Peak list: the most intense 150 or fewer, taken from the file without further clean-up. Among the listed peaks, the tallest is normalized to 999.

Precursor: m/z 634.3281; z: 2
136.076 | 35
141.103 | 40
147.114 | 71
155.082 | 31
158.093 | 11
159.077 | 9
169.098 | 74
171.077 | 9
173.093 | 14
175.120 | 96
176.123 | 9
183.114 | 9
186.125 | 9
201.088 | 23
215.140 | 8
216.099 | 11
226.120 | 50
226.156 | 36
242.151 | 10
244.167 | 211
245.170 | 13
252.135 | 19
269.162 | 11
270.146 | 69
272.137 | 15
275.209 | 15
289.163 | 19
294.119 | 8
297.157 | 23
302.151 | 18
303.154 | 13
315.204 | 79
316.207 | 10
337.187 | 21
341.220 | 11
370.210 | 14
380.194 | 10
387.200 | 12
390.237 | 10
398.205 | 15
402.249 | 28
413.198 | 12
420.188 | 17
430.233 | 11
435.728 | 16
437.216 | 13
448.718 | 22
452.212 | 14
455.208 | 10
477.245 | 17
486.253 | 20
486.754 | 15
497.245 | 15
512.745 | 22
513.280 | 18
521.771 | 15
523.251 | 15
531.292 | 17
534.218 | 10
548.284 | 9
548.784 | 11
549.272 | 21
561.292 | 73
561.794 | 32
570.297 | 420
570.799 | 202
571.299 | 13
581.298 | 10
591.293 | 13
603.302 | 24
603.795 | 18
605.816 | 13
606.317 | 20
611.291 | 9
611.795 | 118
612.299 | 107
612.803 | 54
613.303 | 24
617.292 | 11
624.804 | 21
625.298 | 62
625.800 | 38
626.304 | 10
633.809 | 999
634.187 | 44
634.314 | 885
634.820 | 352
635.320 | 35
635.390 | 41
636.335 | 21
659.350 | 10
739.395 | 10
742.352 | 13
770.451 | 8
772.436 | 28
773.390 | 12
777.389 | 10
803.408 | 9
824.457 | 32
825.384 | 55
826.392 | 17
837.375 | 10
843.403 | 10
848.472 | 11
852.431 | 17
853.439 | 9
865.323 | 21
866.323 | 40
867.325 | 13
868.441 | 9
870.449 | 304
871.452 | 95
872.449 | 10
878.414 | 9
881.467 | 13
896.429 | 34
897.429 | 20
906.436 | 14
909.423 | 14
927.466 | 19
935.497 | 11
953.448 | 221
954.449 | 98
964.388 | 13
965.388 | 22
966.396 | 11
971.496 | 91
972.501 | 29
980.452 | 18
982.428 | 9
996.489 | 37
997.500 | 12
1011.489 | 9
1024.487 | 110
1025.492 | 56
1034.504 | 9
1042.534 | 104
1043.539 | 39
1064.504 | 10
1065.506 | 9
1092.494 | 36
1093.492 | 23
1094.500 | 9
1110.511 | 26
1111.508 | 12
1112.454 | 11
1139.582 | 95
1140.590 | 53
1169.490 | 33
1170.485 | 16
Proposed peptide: GAPATPHLADAPK with a sodium ion in place of a proton (+21.982 Da) (unlocalised)
Probability: 90%
From protein: Forkhead box protein C2 (FOXC2, Q99958)
Species: Homo sapiens
Precursor neutral mass: 1266.642 Da
Labelled peaks: y11^2+ = 570.297; y8 = 870.449; b10 = 953.448; y2 = 244.167; y11^2+ isotope = 570.799; b11 = 1024.487; y10 = 1042.534; b10 isotope = 954.449; y11 = 1139.582; y8 isotope = 871.452; y9 = 971.496; y3 = 315.204; internal-AP = 169.098; y11-H2O^2+ = 561.292; y1 = 147.114; internal-PAT = 270.146; b11 isotope = 1025.492; y11 isotope = 1140.590; b3 = 226.120; internal-AP-CO = 141.103; y10 isotope = 1043.539; a11 = 996.489; y2-H2O = 226.156; y11-H2O^2+ isotope = 561.794; internal-AT-H2O = 155.082; y9 isotope = 972.501; b4 = 297.157; b11^2+ = 512.745; y6 = 636.335; y9^2+ = 486.253; internal-PAT-H2O = 252.135; b6-H2O = 477.245; y8-H2O = 852.431; y8^2+ = 435.728; y10^2+ = 521.771; y9^2+ isotope = 486.754; b5 = 398.205; y5 = 523.251; internal-AT = 173.093; a5 = 370.210; y4 = 452.212; y2 isotope = 245.170; y12^2+ = 605.816; y11^2+ 2nd isotope = 571.299; y7 = 773.390; y7^2+ = 387.200; a11 isotope = 997.500; a4 = 269.162; y3 isotope = 316.207; y8 2nd isotope = 872.449; b5-H2O = 380.194; y8-H2O isotope = 853.439

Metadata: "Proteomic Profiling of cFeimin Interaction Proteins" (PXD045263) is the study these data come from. The origin of the sample is Homo sapiens. Sample conditions: strain: HSkMC; material: skeletal muscle cells; genotype: overexpression of Flag-tagged cFeimin; treatment: adenoviral infection; bait Flag-cFeimin; time: 48 h differentiation; extract: anti-Flag (DYKDDDK) agarose pull-down; fraction: gel region 50-75 kDa. The peptides come from proteins digested with trypsin. Fragmentation: HCD; instrument: Orbitrap Fusion.